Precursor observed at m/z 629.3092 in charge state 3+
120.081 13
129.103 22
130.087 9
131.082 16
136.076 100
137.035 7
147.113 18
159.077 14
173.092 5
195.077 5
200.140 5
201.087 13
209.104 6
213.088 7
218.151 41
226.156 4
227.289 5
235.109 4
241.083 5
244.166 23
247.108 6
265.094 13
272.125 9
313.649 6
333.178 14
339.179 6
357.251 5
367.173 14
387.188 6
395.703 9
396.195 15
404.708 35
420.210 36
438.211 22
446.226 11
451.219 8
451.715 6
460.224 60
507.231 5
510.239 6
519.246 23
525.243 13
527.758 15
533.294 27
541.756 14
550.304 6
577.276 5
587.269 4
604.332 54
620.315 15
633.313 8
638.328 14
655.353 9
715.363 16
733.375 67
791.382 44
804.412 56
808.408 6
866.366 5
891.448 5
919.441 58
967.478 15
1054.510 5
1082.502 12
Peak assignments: 136.08 -> immonium Y; 733.38 -> y7; 460.22 -> b9++; 919.44 -> b9; 804.41 -> y8; 604.33 -> y6; 791.38 -> b8; 218.15 -> y2; 420.21 -> y4; 533.29 -> y5; 438.21 -> b5; 129.10 -> y1-H2O; 147.11 -> y1; 715.36 -> y7-H2O; 131.08 -> a2; 620.32 -> b7-H2O; 396.20 -> b8++; 967.48 -> y9; 159.08 -> b2; 638.33 -> b7; 541.76 -> b10++; 367.17 -> b4; 333.18 -> y3; 201.09 -> int AE; 525.24 -> b6; 1082.50 -> b10; 130.09 -> y1-NH3; 272.13 -> int AEA; 451.22 -> b9-H2O++; 451.72 -> b9-NH3++; 339.18 -> a4; 387.19 -> b8-H2O++; 209.10 -> int AH; 173.09 -> int AE-CO; 577.28 -> b11++; 891.45 -> a9; 507.23 -> b6-H2O; 1054.51 -> a10; 200.14 -> y2-H2O; 235.11 -> int YA
Match: SAAHASLH(+15.99)QYAEALSDAK (prob. 0.90)
PTMs: oxidation on H8 | Molecular formula: C80H124N24O29 | Cleavages seen: 15 of 17

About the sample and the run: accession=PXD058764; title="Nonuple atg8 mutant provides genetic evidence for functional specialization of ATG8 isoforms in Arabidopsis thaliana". Sample organism: Arabidopsis thaliana. Recorded for this sample: strain: Col-0; material: seedlings, 7-day-old; extract: streptavidin pull-down of biotinylated proteins, on-bead trypsin digest. The sample was digested using trypsin. The spectra come from Orbitrap Exploris 480, and fragmentation was by HCD.